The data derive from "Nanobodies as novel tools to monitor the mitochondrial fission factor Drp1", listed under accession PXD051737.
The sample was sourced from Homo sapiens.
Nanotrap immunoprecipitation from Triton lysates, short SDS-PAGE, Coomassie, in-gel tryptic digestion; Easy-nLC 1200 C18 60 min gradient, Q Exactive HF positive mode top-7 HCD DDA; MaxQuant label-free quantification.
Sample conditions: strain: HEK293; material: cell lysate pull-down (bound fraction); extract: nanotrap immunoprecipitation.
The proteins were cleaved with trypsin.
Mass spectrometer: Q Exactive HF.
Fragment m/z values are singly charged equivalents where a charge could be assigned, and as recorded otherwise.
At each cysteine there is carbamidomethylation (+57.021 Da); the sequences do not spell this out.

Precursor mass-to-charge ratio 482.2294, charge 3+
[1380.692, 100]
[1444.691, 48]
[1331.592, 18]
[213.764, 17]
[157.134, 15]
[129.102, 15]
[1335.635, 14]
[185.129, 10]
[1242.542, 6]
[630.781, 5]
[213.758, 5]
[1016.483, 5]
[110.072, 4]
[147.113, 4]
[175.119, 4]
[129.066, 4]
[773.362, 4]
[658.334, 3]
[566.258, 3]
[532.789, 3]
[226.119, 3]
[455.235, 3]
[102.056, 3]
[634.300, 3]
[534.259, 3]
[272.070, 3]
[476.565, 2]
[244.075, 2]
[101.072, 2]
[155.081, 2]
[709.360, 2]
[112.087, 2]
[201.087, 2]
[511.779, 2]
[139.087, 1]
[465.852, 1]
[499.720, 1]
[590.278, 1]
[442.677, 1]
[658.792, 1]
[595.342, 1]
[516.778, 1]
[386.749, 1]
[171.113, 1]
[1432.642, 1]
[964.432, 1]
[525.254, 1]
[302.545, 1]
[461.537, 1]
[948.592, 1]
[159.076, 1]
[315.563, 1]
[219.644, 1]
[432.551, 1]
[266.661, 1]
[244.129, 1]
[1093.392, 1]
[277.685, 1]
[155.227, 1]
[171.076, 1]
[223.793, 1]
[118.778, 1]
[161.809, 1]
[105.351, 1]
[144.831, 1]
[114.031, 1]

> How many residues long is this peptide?
It has 13 residues.

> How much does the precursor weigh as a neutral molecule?
A neutral mass of 1443.666 Da follows from (m/z − 1.00728) × 3.

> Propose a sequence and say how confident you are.
LAEDDKDGVM[Oxidation]AHK
Conf.: 99%
Could also be: none found

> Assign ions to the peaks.
y1 = 147.113; y6 = 658.334; y7 = 773.362; y9 = 1016.483; y10 2+ = 566.258; y11 2+ = 630.781; y12 = 1331.592; b2 = 185.129; y1-H2O = 129.102; y7-CH4SO = 709.360; y10-CH4SO 2+ = 534.259; y11-H2O = 1242.542; a2 = 157.134; imm E = 102.056; imm H = 110.072